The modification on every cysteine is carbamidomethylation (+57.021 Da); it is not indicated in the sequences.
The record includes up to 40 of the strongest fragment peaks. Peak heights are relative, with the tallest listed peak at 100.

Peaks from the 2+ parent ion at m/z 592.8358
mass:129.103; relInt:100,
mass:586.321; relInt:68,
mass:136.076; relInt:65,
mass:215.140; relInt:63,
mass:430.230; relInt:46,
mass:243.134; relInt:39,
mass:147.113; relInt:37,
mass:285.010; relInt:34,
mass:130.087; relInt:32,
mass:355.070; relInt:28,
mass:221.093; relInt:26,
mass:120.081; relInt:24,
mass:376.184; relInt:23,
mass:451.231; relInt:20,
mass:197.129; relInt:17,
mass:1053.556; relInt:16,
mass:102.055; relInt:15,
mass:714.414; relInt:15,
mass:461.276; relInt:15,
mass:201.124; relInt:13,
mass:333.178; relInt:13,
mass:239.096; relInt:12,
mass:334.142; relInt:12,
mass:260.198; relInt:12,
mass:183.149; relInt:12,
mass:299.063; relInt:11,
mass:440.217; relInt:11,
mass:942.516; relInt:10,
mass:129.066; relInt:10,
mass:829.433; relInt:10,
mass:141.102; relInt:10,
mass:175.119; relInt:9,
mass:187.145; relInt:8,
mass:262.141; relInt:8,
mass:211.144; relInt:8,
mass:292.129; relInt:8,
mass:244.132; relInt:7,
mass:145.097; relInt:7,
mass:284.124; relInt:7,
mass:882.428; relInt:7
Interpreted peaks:
  129.103 y1-H2O
  586.321 y5
  215.140 a2
  243.134 b2
  147.113 y1
  130.087 y1-NH3
  376.184 y3
  1053.556 y9-H2O
  102.055 E immonium
  714.414 y6
  440.217 PIND internal
  829.433 y7
  262.141 y2
  244.132 y2-H2O
Best match: LELDKPINDK (confidence 0.90)
Modifications: none; Elemental formula: C52H89N13O18; Theoretical neutral mass: 1183.6449 Da; Backbone bonds with an ion: 7 of 9; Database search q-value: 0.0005; Protein: Uncharacterized protein TP-0789 domain-containing protein (HMPREF9195_01203, A0AA87NMH0); Location: 239-248; Precursor neutral mass: 1183.657 Da; Order not fixed by the main ion series: L1-E2, P6-I7

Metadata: Experimental condition: material: cell pellet. Cleaved with trypsin. Instrument | Q Exactive.